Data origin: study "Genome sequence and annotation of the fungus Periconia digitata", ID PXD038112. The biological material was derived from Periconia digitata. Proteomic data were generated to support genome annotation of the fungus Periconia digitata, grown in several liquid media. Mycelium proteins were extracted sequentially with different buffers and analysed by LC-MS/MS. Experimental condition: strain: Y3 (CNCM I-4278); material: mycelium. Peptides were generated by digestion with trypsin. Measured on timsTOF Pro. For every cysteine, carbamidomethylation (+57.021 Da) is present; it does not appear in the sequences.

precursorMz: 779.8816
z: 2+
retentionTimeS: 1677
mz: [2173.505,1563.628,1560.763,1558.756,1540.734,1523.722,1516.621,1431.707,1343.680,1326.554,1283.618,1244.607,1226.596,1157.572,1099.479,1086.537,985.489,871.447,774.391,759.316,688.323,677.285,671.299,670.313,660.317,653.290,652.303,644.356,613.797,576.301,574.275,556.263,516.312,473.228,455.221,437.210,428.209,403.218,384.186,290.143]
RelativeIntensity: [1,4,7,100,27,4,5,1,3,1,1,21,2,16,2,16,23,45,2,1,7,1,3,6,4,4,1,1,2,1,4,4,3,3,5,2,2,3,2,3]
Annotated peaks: 1558.756 = precursor, 871.447 = y7, 985.489 = y8, 1244.607 = y11, 1086.537 = y9, 1157.572 = y10, 688.323 = b8, 670.313 = b8-H2O, 455.221 = b6-H2O, 556.263 = b7-H2O, 574.275 = b7, 473.228 = b6, 671.299 = b8-NH3, 516.312 = y4, 1343.680 = y12, 290.143 = y2, 613.797 = y11-H2O++, 384.186 = b5-H2O, 774.391 = y6, 1226.596 = y11-H2O
Plausible peptides:
1) AGSVSATNPEELLDR: high
Mods: none
Explained intensity: 78%
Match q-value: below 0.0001
From protein: HTH APSES-type domain-containing protein (PDIGIT_LOCUS1897, A0A9W4U726)
Species: Periconia digitata